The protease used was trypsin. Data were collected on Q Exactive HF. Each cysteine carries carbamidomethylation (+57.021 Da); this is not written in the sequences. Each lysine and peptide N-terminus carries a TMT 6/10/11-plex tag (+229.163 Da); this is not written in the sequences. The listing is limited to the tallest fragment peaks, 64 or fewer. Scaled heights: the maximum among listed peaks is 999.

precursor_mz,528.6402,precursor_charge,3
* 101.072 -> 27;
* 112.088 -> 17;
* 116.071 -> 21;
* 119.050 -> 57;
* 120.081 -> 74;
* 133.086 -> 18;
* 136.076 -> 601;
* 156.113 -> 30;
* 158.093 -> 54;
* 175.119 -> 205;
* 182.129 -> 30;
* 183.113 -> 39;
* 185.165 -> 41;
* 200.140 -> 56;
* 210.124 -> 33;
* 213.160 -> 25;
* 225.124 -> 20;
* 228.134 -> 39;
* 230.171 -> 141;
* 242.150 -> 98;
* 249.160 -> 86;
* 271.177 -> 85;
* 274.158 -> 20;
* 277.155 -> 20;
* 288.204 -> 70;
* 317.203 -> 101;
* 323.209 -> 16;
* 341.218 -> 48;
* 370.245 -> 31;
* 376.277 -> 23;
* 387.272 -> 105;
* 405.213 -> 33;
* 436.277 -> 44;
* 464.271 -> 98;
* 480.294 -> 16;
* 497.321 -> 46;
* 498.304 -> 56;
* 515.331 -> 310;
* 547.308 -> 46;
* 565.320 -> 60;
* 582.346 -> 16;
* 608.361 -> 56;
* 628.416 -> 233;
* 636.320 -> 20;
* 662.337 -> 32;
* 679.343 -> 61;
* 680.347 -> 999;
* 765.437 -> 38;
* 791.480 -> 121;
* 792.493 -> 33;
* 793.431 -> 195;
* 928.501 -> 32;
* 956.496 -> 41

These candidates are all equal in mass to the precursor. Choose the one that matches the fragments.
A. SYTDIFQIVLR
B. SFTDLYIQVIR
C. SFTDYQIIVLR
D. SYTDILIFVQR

Candidate B.

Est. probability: 99%
Explained peaks:
- 101.072: immonium Q
- 112.088: immonium R-17
- 120.081: immonium F
- 136.076: immonium Y
- 158.093: y1-17
- 175.119: y1
- 185.165: internal VI-28
- 200.140: internal QV-28
- 213.160: internal VI
- 228.134: internal QV
- 230.171: whole tag
- 242.150: internal IQ
- 249.160: internal LY-28
- 271.177: y2-17
- 277.155: internal LY
- 288.204: y2
- 317.203: b1
- 341.218: internal IQV
- 370.245: y3-17
- 387.272: y3
- 405.213: internal YIQ
- 436.277: a2
- 464.271: b2
- 497.321: y4-18
- 498.304: y4-17
- 515.331: y4
- 547.308: b3-18
- 565.320: b3
- 628.416: y5
- 662.337: b4-18
- 680.347: b4
- 765.437: a5
- 791.480: y6
- 793.431: b5
- 928.501: a6
- 956.496: b6